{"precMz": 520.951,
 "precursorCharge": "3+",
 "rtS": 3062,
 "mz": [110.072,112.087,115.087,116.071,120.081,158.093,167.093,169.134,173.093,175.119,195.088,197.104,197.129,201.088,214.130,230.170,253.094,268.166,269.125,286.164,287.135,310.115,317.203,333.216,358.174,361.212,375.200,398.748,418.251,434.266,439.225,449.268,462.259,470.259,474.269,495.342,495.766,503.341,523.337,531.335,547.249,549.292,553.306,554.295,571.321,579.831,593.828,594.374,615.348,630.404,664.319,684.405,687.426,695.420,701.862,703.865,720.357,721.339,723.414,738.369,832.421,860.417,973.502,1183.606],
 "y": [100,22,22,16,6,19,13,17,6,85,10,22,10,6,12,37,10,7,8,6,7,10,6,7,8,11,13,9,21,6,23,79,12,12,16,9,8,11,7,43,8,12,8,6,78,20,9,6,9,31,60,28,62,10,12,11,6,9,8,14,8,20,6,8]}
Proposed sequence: [TMT6plex]-MTSDGRLPVAER (high, 99%)
Explained intensity: 55%; Bond coverage: 10 of 11; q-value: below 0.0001; Protein match: Mitochondrial 2-oxoglutarate/malate carrier protein (Dmel\CG1907, Q9VAJ9); Protein positions: 143-154; Organism: Drosophila melanogaster
Ions assigned:
112.087: imm(R-NH3)
158.093: y1-NH3+
169.134: PV-CO internal
173.093: AE-CO internal
175.119: y1+
197.129: PV internal
201.088: AE internal
214.130: GR internal
230.170: whole tag
268.166: PVA internal
286.164: y5++
287.135: y2-NH3+
333.216: a1+
358.174: y3-NH3+
361.212: b1+
375.200: y3+
434.266: a2+
439.225: b6++
449.268: y8++
462.259: b2+
474.269: y4+
495.766: b7++
549.292: b3+
553.306: y5-H2O+
554.295: y5-NH3+
571.321: y5+
593.828: b9++
664.319: b4+
684.405: y6+
721.339: b5+
860.417: b6-NH3+
973.502: b7-NH3+
1183.606: y11-NH3+

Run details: Sample from Drosophila melanogaster. Conditions of this sample: extract: iPOND streptavidin pull-down of EdU-labelled nascent chromatin; multiplexed conditions: EdU pulse and thymidine chase replicates. Protease used: trypsin. Method used for fragmentation: HCD.